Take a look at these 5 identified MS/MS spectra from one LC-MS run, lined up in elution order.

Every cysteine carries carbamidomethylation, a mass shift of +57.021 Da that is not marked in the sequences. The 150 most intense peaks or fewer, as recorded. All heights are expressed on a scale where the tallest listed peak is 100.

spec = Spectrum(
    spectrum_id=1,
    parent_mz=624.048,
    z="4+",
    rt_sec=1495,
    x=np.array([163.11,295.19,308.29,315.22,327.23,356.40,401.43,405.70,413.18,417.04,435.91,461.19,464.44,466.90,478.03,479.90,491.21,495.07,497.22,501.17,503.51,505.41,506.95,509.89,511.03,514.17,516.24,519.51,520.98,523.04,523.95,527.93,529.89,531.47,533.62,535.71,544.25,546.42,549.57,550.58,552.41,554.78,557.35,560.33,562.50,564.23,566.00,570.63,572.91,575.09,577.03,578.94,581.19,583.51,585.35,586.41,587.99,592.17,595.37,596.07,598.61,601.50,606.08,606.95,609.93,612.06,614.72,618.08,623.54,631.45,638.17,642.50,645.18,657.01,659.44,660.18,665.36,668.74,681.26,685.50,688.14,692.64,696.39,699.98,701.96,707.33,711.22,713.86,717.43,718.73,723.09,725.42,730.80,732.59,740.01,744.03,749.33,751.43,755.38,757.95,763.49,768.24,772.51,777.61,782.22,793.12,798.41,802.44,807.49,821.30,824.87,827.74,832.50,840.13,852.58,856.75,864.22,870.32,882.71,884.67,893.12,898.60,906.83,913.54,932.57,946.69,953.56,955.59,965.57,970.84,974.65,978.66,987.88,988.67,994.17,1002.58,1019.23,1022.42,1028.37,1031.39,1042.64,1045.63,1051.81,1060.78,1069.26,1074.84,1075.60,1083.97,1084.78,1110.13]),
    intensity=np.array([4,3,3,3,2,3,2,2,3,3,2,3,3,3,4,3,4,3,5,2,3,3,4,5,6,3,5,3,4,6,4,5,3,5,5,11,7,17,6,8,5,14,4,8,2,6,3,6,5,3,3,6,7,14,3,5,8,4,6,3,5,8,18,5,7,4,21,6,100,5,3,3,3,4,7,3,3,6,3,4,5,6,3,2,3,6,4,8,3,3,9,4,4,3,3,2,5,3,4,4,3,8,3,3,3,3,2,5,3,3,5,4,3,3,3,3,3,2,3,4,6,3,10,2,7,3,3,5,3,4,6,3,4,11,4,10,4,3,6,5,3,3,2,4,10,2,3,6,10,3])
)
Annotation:
  163.11 y2
  692.64 b13²⁺
  723.09 b19³⁺
  725.42 b7
  884.67 y15²⁺
  1002.58 b18²⁺
  1069.26 y19²⁺
Best candidate: INKPGSQLDSSQKRDGEYYYSG selected as M+1, probability 0.99
Formula: C107H162N30O39

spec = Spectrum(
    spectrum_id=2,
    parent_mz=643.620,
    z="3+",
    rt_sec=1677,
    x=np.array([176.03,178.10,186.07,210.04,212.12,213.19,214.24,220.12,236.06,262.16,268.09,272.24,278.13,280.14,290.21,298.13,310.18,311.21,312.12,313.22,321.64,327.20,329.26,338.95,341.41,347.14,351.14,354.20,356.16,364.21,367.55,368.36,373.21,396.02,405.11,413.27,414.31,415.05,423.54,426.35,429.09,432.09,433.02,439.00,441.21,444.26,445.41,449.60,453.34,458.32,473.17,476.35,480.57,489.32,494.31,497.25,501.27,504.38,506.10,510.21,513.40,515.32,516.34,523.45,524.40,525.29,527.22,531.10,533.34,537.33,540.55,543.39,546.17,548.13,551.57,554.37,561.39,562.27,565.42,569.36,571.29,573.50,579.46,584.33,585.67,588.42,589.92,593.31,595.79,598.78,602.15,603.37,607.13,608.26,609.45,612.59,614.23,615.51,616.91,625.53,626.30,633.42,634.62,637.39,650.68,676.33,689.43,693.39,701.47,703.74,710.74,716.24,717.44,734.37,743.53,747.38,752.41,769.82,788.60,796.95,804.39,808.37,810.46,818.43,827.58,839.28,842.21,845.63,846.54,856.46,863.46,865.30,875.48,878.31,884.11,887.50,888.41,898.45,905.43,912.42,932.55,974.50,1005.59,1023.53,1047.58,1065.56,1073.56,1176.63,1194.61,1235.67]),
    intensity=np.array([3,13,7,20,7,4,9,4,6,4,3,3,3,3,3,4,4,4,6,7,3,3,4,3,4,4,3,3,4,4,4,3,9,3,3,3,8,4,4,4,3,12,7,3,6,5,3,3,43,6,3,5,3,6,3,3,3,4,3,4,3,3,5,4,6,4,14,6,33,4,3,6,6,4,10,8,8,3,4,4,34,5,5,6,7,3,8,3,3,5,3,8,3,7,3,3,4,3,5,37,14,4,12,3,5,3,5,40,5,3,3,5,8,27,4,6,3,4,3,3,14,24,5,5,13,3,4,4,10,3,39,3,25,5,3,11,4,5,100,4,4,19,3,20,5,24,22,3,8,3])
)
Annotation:
  329.26 y3
  453.34 y8²⁺
  476.35 y4
  533.34 y5
  571.29 b5
  693.39 y6
  734.37 b6
  808.37 y7
  827.58 y14-H2O²⁺
  863.46 b7
  905.43 y8
  1023.53 b8
  1065.56 y9
  1194.61 y10
Best candidate: KQSNLYECPDCGFRGP selected as M+1, probability 0.99
Formula: C81H122N24O27S2

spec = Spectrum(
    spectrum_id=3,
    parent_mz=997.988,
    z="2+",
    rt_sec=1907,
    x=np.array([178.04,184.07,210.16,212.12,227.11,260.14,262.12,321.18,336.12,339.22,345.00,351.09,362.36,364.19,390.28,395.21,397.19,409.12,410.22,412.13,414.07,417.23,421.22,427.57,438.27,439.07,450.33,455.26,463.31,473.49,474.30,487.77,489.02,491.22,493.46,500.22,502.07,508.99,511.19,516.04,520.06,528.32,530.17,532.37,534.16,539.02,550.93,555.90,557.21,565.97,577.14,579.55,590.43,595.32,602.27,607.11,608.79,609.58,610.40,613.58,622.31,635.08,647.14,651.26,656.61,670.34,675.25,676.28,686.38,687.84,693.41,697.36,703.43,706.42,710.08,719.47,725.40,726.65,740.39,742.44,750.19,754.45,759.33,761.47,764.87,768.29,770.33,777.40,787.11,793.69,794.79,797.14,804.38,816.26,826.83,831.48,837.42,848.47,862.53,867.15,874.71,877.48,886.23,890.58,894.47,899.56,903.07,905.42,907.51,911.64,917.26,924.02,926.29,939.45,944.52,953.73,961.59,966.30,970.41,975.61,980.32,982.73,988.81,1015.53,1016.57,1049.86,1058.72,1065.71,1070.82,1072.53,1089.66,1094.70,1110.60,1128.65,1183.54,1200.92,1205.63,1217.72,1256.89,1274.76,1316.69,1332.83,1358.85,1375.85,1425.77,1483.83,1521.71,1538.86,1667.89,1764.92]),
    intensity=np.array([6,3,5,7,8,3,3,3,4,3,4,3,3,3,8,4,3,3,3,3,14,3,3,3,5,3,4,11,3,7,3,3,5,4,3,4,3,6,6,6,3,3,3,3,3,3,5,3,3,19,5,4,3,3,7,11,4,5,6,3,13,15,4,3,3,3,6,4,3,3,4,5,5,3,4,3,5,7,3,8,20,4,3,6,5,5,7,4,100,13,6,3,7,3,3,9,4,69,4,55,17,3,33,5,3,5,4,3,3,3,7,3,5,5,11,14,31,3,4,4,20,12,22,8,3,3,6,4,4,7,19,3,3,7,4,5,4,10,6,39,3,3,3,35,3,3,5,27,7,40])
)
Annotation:
  212.12 b2-H2O
  395.21 y3
  438.27 b4-H2O
  602.27 b5-NH3
  622.31 y5
  703.43 b6-NH3
  759.33 b7-H2O
  777.40 b7
  831.48 y7-NH3
  848.47 y7
  905.42 b8
  944.52 y8-NH3
  961.59 y8
  988.81 precursor-H2O²⁺
  1015.53 b9-H2O
  1089.66 y9
  1128.65 b10-H2O
  1217.72 y10
  1274.76 y11
  1375.85 y12
  1538.86 y13
  1667.89 y14
  1764.92 y15
Best candidate: QTPEYTGQQLPELNGYR selected as M+1, probability 0.99
Formula: C87H132N24O30

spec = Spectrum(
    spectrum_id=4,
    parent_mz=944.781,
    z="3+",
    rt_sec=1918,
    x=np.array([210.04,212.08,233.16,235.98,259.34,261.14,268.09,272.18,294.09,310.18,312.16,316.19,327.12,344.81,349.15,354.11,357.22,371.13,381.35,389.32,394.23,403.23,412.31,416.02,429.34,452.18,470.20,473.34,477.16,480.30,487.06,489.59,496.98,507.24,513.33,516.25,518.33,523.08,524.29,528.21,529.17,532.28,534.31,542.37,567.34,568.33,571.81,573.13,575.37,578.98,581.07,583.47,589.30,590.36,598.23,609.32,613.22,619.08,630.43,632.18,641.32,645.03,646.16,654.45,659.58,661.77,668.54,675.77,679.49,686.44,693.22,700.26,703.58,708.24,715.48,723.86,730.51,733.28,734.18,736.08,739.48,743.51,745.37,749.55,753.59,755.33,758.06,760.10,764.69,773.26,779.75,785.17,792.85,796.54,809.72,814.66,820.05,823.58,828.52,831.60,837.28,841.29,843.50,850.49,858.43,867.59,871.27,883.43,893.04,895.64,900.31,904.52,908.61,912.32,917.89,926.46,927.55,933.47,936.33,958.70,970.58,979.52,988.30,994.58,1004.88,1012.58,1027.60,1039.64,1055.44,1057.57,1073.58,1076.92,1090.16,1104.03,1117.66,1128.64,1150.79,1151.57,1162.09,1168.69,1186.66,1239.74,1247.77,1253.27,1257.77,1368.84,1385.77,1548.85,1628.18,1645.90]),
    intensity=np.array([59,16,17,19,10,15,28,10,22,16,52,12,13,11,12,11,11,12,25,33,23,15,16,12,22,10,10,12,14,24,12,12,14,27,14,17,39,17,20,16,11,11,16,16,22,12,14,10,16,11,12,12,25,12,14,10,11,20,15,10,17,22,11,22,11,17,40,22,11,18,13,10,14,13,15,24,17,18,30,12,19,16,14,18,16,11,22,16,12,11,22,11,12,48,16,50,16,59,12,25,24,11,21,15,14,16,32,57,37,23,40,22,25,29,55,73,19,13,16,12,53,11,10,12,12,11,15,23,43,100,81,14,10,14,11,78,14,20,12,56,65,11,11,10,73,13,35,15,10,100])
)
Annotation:
  381.35 y3
  412.31 b4-NH3
  429.34 b4
  480.30 y4
  542.37 b5
  567.34 y5
  654.45 b6-NH3
  668.54 y6
  730.51 a7
  739.48 y7
  796.54 y8
  823.58 y16²⁺
  883.43 y9
  970.58 y10
  1039.64 y11-H2O
  1057.57 y11
  1073.58 b10
  1128.64 y12
  1168.69 b11-H2O
  1186.66 b11
  1257.77 y13
  1385.77 y14
  1548.85 y15
  1645.90 y16
Best candidate: QQATIESGEEIPYQEASSSGATSVSFK selected as M+1, probability 0.99
Formula: C120H187N31O48

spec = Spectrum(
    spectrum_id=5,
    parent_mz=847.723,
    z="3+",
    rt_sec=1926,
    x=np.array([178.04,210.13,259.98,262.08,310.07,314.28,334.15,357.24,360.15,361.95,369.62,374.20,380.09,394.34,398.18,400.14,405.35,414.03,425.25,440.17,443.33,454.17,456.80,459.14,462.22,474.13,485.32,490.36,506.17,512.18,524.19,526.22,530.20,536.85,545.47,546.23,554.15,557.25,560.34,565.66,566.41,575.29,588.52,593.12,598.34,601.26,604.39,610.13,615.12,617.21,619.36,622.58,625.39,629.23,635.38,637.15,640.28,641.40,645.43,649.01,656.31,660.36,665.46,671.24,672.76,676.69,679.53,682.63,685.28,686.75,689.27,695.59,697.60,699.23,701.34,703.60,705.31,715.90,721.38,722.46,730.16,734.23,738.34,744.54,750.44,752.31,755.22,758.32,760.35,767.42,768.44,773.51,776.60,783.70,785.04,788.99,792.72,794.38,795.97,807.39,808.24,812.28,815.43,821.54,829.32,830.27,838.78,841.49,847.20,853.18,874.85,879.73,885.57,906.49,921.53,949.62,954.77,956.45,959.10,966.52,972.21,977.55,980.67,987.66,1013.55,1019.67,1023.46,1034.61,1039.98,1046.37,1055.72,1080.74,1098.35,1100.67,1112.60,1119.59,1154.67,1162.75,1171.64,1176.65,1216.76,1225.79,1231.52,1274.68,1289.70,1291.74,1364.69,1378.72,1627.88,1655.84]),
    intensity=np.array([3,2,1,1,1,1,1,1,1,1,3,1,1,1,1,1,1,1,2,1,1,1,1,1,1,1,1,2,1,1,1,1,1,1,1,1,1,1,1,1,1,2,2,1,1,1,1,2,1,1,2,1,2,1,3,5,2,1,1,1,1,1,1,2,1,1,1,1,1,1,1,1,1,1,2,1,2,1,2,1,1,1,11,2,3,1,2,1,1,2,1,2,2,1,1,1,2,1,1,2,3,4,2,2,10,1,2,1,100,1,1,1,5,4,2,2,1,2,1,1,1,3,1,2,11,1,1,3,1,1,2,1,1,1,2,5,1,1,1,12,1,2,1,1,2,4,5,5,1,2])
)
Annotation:
  425.25 y3
  619.36 b5-H2O
  625.39 b12²⁺
  641.40 y5
  721.38 y6-NH3
  722.46 y6-NH3 isotope
  738.34 y6
  750.44 b6
  821.54 a7
  841.49 precursor-H2O³⁺
  885.57 y7
  906.49 b8
  956.45 y8
  977.55 b9
  1013.55 y9
  1034.61 b10
  1176.65 y10
  1291.74 y11
  1364.69 b13
  1378.72 y12
  1655.84 b16
Best candidate: MRDAYLVGAGQSDYGAFPSESYR selected as M+1, probability 0.98
Formula: C111H162N30O37S

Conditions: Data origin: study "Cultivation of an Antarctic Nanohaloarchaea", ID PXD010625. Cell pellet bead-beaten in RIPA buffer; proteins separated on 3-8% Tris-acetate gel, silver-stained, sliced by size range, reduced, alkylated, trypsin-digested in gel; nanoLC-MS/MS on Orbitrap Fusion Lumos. Recorded for this sample: run type: fraction series; organism: Candidatus Nanohaloarchaeum antarcticus with Halorubrum lacusprofundi (enrichment co-culture); material: cells (whole cell protein extract); extract: SDS-PAGE gel slice, in-gel trypsin digest; fraction: gel slice above 315 kDa. The digestion used trypsin. Note that the instrument was Orbitrap Fusion Lumos. Fragment m/z values are accurate only to about 0.5.